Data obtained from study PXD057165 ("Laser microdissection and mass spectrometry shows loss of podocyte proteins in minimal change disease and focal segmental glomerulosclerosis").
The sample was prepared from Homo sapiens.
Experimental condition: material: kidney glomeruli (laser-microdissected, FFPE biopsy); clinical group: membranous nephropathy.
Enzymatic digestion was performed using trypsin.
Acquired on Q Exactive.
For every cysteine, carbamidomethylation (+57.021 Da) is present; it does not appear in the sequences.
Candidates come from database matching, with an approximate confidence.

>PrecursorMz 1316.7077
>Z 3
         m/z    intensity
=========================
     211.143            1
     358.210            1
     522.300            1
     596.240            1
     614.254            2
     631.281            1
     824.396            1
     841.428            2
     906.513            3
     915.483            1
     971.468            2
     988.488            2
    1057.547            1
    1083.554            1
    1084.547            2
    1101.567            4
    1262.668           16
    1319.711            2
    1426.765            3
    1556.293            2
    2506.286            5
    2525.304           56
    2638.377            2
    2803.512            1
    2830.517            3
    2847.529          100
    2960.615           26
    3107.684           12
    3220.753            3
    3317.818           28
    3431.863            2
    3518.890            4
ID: WGSVSNPLFLPLIPPQSQGFTAIVLTYDRVESLFR
Confidence in the match: 90%
Next best: -
Mods: none | Molecular formula: C186H283N45O50 | Calculated monoisotopic mass: 3947.0985 Da | Matched intensity: 76% | Bonds covered: 10 of 34
Explained peaks: 522.300 (y4), 906.513 (y7), 1262.668 (y22++), 2847.529 (y25), 2960.615 (y26), 3107.684 (y27), 3220.753 (y28), 3317.818 (y29), 3431.863 (y30), 3518.890 (y31), 631.281 (b6), 988.488 (b9), 1101.567 (b10), 2506.286 (y22-H2O), 2830.517 (y25-NH3), 614.254 (b6-NH3), 824.396 (b8-NH3), 971.468 (b9-NH3), 1083.554 (b10-H2O), 1084.547 (b10-NH3), 211.143 (internal PL), 358.210 (internal PLF)